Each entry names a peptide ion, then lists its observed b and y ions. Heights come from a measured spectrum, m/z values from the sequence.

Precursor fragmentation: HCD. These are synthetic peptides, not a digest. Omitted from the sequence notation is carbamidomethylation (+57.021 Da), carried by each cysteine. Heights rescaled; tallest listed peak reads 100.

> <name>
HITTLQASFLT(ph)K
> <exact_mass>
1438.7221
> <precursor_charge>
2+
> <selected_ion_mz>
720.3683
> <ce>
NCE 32
  Peak m/z       Int.        Ion
--------------------------------
   147.113         11         y1
   251.150        100         b2
   328.127          3         y2
   347.698          3       b6++
   352.198          9         b3
   383.216          5       b7++
   426.732          3       b8++
   453.246          3         b4
   566.330          8         b5
   588.279          4         y4
   675.311          6         y5
   694.388          7         b6
   746.348          7         y6
   765.425         10         b7
   852.457          8         b8
   987.491          4         y8
   999.526         10         b9
  1088.539          6         y9
  1112.610          7        b10
  1189.586         33        y10
  1302.671          6        y11

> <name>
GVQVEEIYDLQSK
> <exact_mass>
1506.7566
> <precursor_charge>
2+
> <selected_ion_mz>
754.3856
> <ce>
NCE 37
  Peak m/z       Int.        Ion
--------------------------------
   147.113          8         y1
   157.097         56         b2
   234.145         37         y2
   285.156        100         b3
   362.203         30         y3
   384.224          9         b4
   475.287         46         y4
   513.267          3         b5
   590.314         30         y5
   642.309          2         b6
   753.378         35         y6
   866.462         14         y7
   995.504         11         y8
  1124.547         16         y9
  1223.615          8        y10

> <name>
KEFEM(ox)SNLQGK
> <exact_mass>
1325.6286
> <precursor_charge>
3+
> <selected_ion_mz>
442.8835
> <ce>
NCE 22
  Peak m/z       Int.        Ion
--------------------------------
   147.113         16         y1
   204.134         48         y2
   223.142          6       y4++
   258.145          8         b2
   267.632          6       b4++
   280.164          4       y5++
   323.680          4       y6++
   332.193         40         y3
   341.149         64       b5++
   384.665          8       b6++
   397.197         12       y7++
   405.213         24         b3
   441.687         12       b7++
   445.277        100         y4
   461.719          2       y8++
   498.229         18       b8++
   534.256         70         b4
   535.253         20       y9++
   559.320         56         y5
   646.352         78         y6
   681.291         32         b5
   768.323         10         b6
   793.387          4         y7
   882.366         22         b7
   995.450          4         b8

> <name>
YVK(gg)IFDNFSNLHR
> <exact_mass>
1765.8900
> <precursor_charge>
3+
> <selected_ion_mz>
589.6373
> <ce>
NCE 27
  Peak m/z       Int.        Ion
--------------------------------
   175.119         16         y1
   263.139         18         b2
   270.156          5       y4++
   312.178          7         y2
   313.672          9       y5++
   387.206          9       y6++
   425.262          8         y3
   444.228         11       y7++
   501.741          6       y8++
   505.277         17         b3
   539.305         23         y4
   571.287          4       b8++
   575.275         17       y9++
   618.361          7         b4
   626.337         56         y5
   631.817         26      y10++
   752.886        100      y11++
   773.405         12         y6
   802.421         20      y12++
   880.456         11         b6
   887.448          8         y7
   994.499         15         b7
  1002.475          6         y8
  1149.544         12         y9

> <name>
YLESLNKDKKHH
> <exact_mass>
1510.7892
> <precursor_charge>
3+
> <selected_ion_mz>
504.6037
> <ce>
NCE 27
  Peak m/z       Int.        Ion
--------------------------------
   156.077         18         y1
   275.166          4       y4++
   277.155         17         b2
   293.136          4         y2
   421.231          2         y3
   453.749          2       y7++
   510.291          4       y8++
   549.326          2         y4
   553.807         26       y9++
   610.338          2      b10++
   618.328        100      y10++
   664.353          2         y5
   674.870         39      y11++
   678.867          4      b11++
   963.478          2         b8
  1219.668          2        b10

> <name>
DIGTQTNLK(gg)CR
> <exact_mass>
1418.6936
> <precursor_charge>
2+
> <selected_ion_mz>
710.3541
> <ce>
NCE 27
  Peak m/z       Int.        Ion
--------------------------------
   175.119         11         y1
   229.118         29         b2
   286.140         19         b3
   335.150         35         y2
   387.187         18         b4
   402.711          1       y5++
   453.235          1       y6++
   515.246          7         b5
   517.264         13       y7++
   567.788         22       y8++
   577.287         49         y3
   596.299         79       y9++
   616.294          7         b6
   652.841         13      y10++
   690.372         29         y4
   730.337          3         b7
   804.414         55         y5
   843.421          8         b8
   905.462        100         y6
  1033.521         57         y7
  1085.559          4         b9
  1134.568         11         y8
  1191.590         43         y9

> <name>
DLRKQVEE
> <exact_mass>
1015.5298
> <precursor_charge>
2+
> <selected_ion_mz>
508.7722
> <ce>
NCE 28
  Peak m/z       Int.        Ion
--------------------------------
   148.060         19         y1
   229.118         15         b2
   277.103         11         y2
   321.190         15       b5++
   370.724         22       b6++
   376.171          7         y3
   385.219         11         b3
   394.717          7       y6++
   435.246         81       b7++
   451.259        100       y7++
   513.314         11         b4
   641.373         33         b5
   740.441         44         b6
   788.426          7         y6
   869.484         19         b7

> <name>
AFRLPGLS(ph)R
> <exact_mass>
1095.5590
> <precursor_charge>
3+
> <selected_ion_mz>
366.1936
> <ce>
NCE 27
  Peak m/z       Int.        Ion
--------------------------------
   175.119         18         y1
   188.111         24       b3++
   219.113         11         b2
   293.179         16       b5++
   305.141          6       y5++
   321.690          7       b6++
   342.117          7         y2
   375.214        100         b3
   488.298         75         b4
   512.223         16         y4
   609.276          8         y5
   642.372         30         b6

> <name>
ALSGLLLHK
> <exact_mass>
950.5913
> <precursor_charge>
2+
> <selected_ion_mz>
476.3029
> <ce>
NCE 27
  Peak m/z       Int.        Ion
--------------------------------
   147.113          7         y1
   185.128         46         b2
   272.160          7         b3
   284.172         13         y2
   329.182          3         b4
   340.726          2       y6++
   384.242         39       y7++
   397.256          8         y3
   440.784         20       y8++
   442.266          3         b5
   510.340         11         y4
   555.350          3         b6
   623.424          4         y5
   680.445         17         y6
   767.477        100         y7
   805.493          3         b8
   880.561          2         y8